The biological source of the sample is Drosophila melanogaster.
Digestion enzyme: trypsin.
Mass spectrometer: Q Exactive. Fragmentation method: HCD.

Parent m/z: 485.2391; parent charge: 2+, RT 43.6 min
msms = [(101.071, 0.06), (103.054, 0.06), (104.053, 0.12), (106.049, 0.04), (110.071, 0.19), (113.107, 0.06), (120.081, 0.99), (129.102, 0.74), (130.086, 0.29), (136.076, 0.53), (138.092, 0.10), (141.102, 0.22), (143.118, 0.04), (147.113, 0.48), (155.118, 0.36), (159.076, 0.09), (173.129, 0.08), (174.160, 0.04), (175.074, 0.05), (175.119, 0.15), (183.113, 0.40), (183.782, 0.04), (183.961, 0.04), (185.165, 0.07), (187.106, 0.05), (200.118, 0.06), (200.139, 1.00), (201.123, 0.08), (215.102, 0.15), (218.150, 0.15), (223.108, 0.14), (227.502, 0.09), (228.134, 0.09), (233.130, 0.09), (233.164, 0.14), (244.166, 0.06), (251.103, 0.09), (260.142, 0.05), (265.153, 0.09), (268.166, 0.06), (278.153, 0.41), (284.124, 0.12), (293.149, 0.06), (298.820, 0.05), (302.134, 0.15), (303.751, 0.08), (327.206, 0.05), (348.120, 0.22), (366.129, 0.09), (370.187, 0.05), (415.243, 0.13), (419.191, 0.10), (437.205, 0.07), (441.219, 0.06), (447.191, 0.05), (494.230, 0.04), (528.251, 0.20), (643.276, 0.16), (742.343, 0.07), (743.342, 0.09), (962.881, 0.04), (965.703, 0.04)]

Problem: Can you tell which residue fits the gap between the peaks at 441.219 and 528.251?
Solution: The residue matching the gap of 87.032 is serine (S), residue mass 87.032.

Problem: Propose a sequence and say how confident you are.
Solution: NLVDSYMK
Confidence in the match: 0.99
Also possible: none in contention

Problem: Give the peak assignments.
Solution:
104.053: Imm-M
129.102: y1-H2O
130.086: y1-NH3
136.076: Imm-Y
147.113: y1
200.139: a2
228.134: b2
260.142: y2-H2O
278.153: y2
284.124: internal-VDS-H2O
302.134: internal-VDS
327.206: b3
348.120: internal-DSY-H2O
366.129: internal-DSY
441.219: y3
528.251: y4
643.276: y5
742.343: y6